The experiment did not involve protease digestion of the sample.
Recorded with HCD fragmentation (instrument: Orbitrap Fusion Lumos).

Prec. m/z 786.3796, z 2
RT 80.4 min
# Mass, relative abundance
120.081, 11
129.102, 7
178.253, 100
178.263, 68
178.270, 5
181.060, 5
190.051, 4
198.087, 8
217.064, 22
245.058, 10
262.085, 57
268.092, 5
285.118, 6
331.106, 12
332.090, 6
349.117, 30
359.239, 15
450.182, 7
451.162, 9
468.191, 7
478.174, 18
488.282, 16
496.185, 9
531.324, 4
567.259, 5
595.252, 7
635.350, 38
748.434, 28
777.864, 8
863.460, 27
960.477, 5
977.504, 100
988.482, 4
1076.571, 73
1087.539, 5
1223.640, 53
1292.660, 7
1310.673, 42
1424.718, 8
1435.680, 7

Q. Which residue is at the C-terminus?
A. The residue is alanine (A).

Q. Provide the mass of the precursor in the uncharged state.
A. Taking the proton mass 1.00728 off the m/z and then multiplying by 2 gives 1570.745 Da.

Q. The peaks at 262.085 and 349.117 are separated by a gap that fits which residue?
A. The difference is 87.032, which corresponds to serine (S), residue mass 87.032.

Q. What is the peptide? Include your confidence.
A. M[+15.9949]NSFVNDIFERIA - 0.99

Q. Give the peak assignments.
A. 120.08 [imm. F] | 198.09 [b2-CH4SO] | 245.06 [b2-NH3] | 262.09 [b2] | 285.12 [b3-CH4SO] | 331.11 [b3-H2O] | 332.09 [b3-NH3] | 349.12 [b3] | 359.24 [y3] | 468.19 [a4] | 478.17 [b4-H2O] | 488.28 [y4] | 496.19 [b4] | 567.26 [a5] | 595.25 [b5] | 635.35 [y5] | 748.43 [y6] | 777.86 [precursor-NH3++] | 863.46 [y7] | 960.48 [y8-NH3] | 977.50 [y8] | 1076.57 [y9] | 1223.64 [y10] | 1292.66 [y11-H2O] | 1310.67 [y11] | 1424.72 [y12]

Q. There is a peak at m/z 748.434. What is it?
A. At m/z 748.434 the ion is y6, which denotes the last 6 residues (IFERIA), charge 1+.

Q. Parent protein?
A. Histone H2B type 3-B (H2BC26, Q8N257), residues 63 to 75 (other genes whose proteins hold it: 13).